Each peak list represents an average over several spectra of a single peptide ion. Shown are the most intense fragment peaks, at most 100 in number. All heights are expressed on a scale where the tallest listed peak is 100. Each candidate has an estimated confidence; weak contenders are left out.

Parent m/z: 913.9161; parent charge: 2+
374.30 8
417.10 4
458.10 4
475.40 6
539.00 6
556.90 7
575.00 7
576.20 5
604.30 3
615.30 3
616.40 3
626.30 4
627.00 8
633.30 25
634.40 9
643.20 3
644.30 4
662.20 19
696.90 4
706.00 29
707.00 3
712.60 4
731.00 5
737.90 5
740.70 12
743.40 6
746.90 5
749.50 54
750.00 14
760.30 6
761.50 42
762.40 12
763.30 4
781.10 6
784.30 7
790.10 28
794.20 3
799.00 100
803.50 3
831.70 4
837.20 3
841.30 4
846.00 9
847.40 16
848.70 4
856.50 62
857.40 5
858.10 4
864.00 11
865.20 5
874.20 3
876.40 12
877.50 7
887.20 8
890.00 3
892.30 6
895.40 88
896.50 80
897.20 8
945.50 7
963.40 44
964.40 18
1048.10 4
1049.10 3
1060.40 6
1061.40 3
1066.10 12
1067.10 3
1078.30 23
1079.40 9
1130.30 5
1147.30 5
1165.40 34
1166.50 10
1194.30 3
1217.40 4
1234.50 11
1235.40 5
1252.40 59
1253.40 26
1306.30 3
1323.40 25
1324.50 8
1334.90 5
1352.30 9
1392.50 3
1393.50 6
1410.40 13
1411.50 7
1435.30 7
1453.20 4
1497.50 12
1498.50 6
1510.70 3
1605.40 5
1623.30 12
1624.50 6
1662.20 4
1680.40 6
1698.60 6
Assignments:
ion	m/z
y4	374.30
b4	417.10
y5-NH3	458.10
b6-H2O	556.90
b6	575.00
y7	633.30
y7 isotope	634.40
b7 or y14(2+)	662.20
y15(2+)	706.00
b8-H2O	731.00
y16(2+)	749.50
y8	761.50
y8 isotope	762.40
y17(2+)	799.00
b9-H2O	846.00
y18-H2O(2+)	847.40
y18(2+)	856.50
b9	864.00
y9	876.40
y9 isotope	877.50
y10	963.40
y10 isotope	964.40
b11-H2O	1048.10
b11-H2O isotope	1049.10
y11-H2O	1060.40
b11	1066.10
b11 isotope	1067.10
y11	1078.30
y11 isotope	1079.40
y12-H2O	1147.30
y12	1165.40
y12 isotope	1166.50
b12	1194.30
y13	1252.40
y13 isotope	1253.40
y14	1323.40
y14 isotope	1324.50
b14	1352.30
y15-H2O	1392.50
y15-NH3	1393.50
y15	1410.40
y15 isotope	1411.50
b15-H2O	1435.30
y16	1497.50
y16 isotope	1498.50
b17-H2O	1605.40
b17	1623.30
b17 isotope	1624.50
b18	1680.40
Suggested sequence: DDVSSASSDSDKGTTGLGK
Est. probability: 0.99
Lower-ranked matches: none
Cleavages seen: 16 of 18

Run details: The sample was taken from Schizosaccharomyces pombe. The spectra were recorded with CID fragmentation. Fragment m/z values are accurate only to about 0.5.